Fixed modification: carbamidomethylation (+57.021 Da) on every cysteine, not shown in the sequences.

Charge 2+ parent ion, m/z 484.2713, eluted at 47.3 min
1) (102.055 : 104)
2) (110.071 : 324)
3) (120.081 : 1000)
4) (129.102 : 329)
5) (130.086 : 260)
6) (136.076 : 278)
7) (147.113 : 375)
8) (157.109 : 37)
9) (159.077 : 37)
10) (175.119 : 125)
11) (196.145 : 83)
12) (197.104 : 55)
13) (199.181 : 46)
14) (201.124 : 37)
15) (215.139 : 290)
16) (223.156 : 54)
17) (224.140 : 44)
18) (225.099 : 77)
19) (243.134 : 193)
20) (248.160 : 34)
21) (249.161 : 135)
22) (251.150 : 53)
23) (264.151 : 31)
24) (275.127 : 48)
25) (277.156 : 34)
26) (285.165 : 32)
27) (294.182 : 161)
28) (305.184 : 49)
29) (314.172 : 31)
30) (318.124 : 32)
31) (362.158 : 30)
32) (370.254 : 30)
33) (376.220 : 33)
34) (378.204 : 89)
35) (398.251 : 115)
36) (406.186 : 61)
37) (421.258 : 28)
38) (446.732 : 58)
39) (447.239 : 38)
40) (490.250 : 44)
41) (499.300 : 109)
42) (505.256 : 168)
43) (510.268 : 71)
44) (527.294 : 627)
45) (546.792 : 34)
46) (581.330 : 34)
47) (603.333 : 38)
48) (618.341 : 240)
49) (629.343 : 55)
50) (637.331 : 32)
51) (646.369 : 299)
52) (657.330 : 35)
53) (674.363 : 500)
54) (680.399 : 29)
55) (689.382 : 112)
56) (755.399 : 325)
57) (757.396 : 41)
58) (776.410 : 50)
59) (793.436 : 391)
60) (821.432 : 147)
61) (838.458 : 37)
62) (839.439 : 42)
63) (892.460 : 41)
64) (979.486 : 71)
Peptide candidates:
#1 RQLEFFK, 90%
Calculated monoisotopic mass: 966.5287 Da; Cleavages seen: 5 of 6; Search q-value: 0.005; Order taken from the database: R1-Q2
Identified fragments: E immonium = 102.055, F immonium = 120.081, y1-H2O = 129.102, y1-NH3 = 130.086, y1 = 147.113, int(LE-CO) = 215.139, int(LE) = 243.134, b4++ = 264.151, y2-NH3 = 277.156, b2 = 285.165, y2 = 294.182, a3 = 370.254, b3 = 398.251, a4 = 499.300, b4-NH3 = 510.268, b4 = 527.294, a5 = 646.369, b5-NH3 = 657.330, b5 = 674.363, a6 = 793.436, b6 = 821.432

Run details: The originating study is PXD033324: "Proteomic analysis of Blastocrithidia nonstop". Proteomic analysis of the trypanosomatid Blastocrithidia nonstop (strain p57), which uses an unusual genetic code, was carried out to confirm that in-frame stop codons are translated. there are no comparison groups. The sample: organism: Blastocrithidia nonstop; strain: p57; material: cells; extract: tryptic peptides (FASP). The peptides come from proteins digested with trypsin. Spectra from LTQ Orbitrap Elite, fragmentation method HCD.